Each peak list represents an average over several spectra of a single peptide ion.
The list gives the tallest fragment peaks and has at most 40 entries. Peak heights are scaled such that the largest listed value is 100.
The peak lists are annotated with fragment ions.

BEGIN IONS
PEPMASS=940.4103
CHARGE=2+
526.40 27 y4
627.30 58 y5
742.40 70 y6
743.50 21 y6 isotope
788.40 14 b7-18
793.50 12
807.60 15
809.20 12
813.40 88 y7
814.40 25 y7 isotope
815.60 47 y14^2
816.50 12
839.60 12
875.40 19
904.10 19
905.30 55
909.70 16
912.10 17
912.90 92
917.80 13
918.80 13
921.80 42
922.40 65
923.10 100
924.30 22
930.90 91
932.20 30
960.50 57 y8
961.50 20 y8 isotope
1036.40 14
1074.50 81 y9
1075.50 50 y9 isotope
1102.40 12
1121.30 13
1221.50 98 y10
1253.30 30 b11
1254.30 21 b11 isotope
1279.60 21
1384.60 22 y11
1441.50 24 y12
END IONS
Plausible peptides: {"YSTSGYFNFADTTYSR": "firm, 99%"}
Modifications: none; Intensity explained: 51%; Residues whose order the peaks leave open: Y1-S2, T3-S4, T13-R16

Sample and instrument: The sample was taken from Escherichia coli. Fragmentation used: CID. Fragments were measured at unit resolution, so match them within 0.5 m/z.